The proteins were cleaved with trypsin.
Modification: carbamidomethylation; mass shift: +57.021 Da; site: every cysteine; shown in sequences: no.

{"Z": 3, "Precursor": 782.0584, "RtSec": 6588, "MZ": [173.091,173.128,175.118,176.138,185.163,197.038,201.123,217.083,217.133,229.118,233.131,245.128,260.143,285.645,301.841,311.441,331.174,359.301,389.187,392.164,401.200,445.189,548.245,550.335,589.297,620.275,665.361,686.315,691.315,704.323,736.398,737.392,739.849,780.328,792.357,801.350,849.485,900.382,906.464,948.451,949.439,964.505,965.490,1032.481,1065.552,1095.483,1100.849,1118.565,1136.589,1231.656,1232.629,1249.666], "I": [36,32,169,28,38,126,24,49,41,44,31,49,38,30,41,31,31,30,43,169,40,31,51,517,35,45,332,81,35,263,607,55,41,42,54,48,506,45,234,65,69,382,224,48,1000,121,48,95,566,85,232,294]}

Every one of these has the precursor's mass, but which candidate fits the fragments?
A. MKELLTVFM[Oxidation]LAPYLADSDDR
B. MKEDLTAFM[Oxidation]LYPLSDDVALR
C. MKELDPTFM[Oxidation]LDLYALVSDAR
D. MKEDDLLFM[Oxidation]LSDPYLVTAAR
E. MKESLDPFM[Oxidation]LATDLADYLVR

Candidate E.

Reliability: 99%
Marked peaks: y1 = 175.118; y4 = 550.335; y5 = 665.361; y6 = 736.398; y7 = 849.485; y8 = 964.505; y9 = 1065.552; y10 = 1136.589; y11 = 1249.666; b2 = 260.143; b3 = 389.187; b5 = 589.297; b6 = 704.323; b7(2+) = 401.200; b8 = 948.451; b9 = 1095.483; b9(2+) = 548.245; y10-18 = 1118.565; y11-18 = 1231.656; y11-17 = 1232.629; b6-18 = 686.315; internal AT = 173.091; internal SL-28 = 173.128; internal SL = 201.123; internal ES = 217.083; internal PF-28 = 217.133; internal LD = 229.118; internal PF = 245.128; internal PFM[Oxidation] = 392.164; internal ESLD = 445.189